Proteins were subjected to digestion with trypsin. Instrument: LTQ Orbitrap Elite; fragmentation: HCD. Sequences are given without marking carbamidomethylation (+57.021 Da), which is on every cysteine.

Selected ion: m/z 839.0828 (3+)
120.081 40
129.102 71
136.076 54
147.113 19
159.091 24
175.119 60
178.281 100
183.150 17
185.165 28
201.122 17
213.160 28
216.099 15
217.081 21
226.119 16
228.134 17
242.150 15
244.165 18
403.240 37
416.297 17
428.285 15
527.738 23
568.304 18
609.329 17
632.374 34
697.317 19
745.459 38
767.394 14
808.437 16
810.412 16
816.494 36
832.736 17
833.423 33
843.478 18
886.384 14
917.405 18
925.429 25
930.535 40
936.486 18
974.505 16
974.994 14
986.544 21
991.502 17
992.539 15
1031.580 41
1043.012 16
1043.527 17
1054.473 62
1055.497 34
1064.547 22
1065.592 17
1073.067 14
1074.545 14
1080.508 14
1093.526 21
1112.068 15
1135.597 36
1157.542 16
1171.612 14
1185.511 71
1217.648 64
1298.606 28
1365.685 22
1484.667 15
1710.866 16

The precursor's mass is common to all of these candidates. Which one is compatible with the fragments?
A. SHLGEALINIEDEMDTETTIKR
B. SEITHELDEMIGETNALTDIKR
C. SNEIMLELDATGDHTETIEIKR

Answer: B, SEITHELDEMIGETNALTDIKR.

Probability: 99%
Assigned peaks: y1 175.12 | int. TN 216.10 | b2 217.08 | y3 416.30 | b9++ 527.74 | y11++ 609.33 | y5 632.37 | b6 697.32 | y6 745.46 | b7 810.41 | y7 816.49 | b8 925.43 | y8 930.54 | y17++ 974.51 | y9 1031.58 | y18++ 1043.01 | b9 1054.47 | y19++ 1093.53 | b10 1185.51 | y11 1217.65 | b11 1298.61 | b13 1484.67